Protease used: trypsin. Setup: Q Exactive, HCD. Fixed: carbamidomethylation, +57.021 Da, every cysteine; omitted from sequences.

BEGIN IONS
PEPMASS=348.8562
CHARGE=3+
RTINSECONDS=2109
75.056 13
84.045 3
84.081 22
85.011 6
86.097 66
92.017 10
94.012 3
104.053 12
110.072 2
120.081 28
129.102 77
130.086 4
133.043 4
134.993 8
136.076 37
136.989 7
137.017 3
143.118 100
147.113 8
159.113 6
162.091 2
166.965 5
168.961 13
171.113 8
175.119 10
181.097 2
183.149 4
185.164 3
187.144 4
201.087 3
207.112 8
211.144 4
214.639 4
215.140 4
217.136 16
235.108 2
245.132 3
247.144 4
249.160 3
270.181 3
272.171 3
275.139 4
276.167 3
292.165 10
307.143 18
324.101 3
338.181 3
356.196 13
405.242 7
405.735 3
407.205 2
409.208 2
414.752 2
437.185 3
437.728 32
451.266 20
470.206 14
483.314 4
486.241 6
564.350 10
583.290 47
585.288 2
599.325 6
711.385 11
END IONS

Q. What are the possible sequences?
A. GIYKLYCK (0.99)

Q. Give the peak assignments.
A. a2 = 143.12; y1-H2O = 129.10; Imm-L/I = 86.10; y4 = 583.29; Imm-Y = 136.08; y6^2+ = 437.73; Imm-K-NH3 = 84.08; y2 = 307.14; y3 = 470.21; y5^2+ = 356.20; y5 = 711.39; int(YK) = 292.17; y1 = 147.11; b2 = 171.11; y1-NH3 = 130.09; Imm-C(cam) = 133.04; int(LYC) = 437.19; int(YC) = 324.10

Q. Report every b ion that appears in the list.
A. b2.

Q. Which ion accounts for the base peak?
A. The ion at m/z 143.118 is a2, corresponding to the first 2 residues (GI), charge 1+, minus CO.